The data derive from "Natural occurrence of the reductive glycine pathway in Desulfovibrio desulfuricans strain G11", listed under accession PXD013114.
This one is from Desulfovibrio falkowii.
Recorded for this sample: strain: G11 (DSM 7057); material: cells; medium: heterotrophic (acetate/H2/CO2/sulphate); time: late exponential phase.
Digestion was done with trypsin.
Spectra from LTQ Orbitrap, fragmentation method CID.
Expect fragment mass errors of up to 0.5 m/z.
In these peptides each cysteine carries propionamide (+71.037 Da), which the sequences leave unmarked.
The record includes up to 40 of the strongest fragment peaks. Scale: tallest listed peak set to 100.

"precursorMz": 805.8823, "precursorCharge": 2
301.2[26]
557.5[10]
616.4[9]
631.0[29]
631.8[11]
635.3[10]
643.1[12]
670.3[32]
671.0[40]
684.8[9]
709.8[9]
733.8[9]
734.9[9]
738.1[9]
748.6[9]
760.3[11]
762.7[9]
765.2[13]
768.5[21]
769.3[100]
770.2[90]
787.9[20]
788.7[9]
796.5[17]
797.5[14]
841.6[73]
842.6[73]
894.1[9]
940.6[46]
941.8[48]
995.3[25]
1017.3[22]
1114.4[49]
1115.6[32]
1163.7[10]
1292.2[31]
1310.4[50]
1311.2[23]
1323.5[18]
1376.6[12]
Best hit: AYDFPGQDTPAFPGK (0.90)
Chemical formula: C75H103N17O23 | Theoretical neutral mass: 1609.7413 Da | Cleavages seen: 6 of 14 | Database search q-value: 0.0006 | From protein: NADPH-dependent glutamate synthase (gltA, A0ABQ0E4Q5) | Neutral mass: 1609.750 Da
Fragment assignments:
| m/z | ion |
|---|---|
| 1310.4 | b12 |
| 1114.4 | y11 |
| 301.2 | y3 |
| 995.3 | b9 |
| 1311.2 | b12 13C |
| 1017.3 | y10 |
| 1376.6 | y13 |
| 557.5 | y11 2+ |
| 894.1 | b8 |
| 616.4 | y6 |